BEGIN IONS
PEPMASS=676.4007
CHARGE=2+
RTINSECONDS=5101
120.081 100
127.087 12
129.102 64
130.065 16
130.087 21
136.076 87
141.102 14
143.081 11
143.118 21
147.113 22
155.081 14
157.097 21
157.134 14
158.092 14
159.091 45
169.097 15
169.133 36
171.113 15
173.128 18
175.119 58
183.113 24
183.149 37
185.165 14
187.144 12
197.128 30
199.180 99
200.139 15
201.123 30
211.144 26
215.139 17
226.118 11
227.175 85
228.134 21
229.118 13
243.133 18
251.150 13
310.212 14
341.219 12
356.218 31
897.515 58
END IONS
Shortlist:
1) ILEVPVGEGLLGR | good
PTMs: none
Matched intensity: 30%
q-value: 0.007
Measured neutral mass: 1350.787 Da
Order not fixed by the main ion series: P5-G12
Interpreted peaks: 158.092 [y1-NH3]; 175.119 [y1]; 199.180 [a2]; 227.175 [b2]; 341.219 [internal GLLG]; 356.218 [b3]; 897.515 [y9]

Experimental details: Sample details: organism: wastewater treatment plant microbial community; extract: total protein, tryptic peptides. The digest was prepared with trypsin. Instrument used: Q Exactive Plus. Fragmentation used: HCD.